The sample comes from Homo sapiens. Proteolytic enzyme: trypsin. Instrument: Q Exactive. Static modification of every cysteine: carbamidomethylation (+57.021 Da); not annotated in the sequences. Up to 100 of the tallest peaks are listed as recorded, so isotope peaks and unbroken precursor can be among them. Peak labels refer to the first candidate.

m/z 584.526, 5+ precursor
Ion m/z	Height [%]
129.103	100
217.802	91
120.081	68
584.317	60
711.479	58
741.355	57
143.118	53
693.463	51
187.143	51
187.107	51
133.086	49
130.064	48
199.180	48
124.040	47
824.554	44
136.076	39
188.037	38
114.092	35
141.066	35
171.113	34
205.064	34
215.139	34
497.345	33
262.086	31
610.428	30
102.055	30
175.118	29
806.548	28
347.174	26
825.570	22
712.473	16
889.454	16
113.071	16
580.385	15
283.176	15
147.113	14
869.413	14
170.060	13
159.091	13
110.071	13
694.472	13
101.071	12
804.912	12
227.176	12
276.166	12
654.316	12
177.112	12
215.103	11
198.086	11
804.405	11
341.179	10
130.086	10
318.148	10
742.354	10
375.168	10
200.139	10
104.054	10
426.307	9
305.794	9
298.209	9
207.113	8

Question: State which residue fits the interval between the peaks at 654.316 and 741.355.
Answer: The peaks are 87.039 apart, matching serine (S) with residue mass 87.032.

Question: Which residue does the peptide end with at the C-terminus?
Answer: It is arginine (R).

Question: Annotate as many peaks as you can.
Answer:
mz,ion
101.071,immonium Q
104.054,immonium M
110.071,immonium H
120.081,immonium F
136.076,immonium Y
175.118,y1
200.139,b2
262.086,internal-GM[+15.9949]G
276.166,y2
318.148,internal-LGM[+15.9949]
375.168,internal-LGM[+15.9949]G
426.307,b4
497.345,b5
610.428,b6
654.316,y5
693.463,b7-H2O
694.472,b7-H2O isotope
711.479,b7
741.355,y6
742.354,y6 isotope
804.405,y13^2+
804.912,y13^2+ isotope
806.548,b8-H2O
824.554,b8
869.413,y7
889.454,y15^2+

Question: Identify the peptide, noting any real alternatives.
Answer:
  AKLIALTLLGM[+15.9949]GLALFRNHQSSYQTR 0.99

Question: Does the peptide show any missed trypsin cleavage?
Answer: 2 missed, following K2 and R17.

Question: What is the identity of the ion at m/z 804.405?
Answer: mz=804.405; ion=y13^2+; description=the last 13 residues (ALFRNHQSSYQTR), charge 2+

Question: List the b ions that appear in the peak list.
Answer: b2, b4, b5, b6, b7 and b8.

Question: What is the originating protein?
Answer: Serum paraoxonase/arylesterase 1 (PON1, P27169), residues 2 to 27.